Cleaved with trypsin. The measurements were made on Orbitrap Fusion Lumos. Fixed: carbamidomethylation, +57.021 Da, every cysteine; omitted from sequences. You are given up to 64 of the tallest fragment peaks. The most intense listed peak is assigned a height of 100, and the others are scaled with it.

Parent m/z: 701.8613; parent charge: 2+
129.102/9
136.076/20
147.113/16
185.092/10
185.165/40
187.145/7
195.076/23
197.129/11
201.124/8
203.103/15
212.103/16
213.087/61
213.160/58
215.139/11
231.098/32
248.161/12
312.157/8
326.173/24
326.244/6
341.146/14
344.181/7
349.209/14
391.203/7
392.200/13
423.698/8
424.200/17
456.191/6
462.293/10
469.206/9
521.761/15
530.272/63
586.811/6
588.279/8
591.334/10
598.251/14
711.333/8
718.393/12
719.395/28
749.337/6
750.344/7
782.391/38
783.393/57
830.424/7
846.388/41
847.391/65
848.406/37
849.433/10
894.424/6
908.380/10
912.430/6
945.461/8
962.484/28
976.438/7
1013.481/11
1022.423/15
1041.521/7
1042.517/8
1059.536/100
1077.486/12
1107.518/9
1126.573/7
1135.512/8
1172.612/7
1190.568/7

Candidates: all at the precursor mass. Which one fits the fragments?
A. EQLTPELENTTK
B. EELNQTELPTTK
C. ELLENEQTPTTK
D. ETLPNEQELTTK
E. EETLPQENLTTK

Answer: D
Matching the b and y ions to the spectrum gives 3 for A, 3 for B, 3 for C, 13 for D and 4 for E.

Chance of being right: 0.99
Peak annotations: y1-H2O at 129.10, y1 at 147.11, internal TL-CO at 187.15, internal TL-H2O at 197.13, a2 at 203.10, internal PN at 212.10, b2-H2O at 213.09, internal TL at 215.14, b2 at 231.10, y2 at 248.16, b3-H2O at 326.17, internal PNE at 341.15, b3 at 344.18, y3 at 349.21, y4 at 462.29, internal PNEQ at 469.21, y9-NH3++ at 521.76, y9++ at 530.27, y10++ at 586.81, y5 at 591.33, internal PNEQE at 598.25, internal PNEQEL at 711.33, y6 at 719.40, y7-H2O at 830.42, y8-NH3 at 945.46, y8 at 962.48, y9-H2O at 1041.52, y9-NH3 at 1042.52, y9 at 1059.54, y10 at 1172.61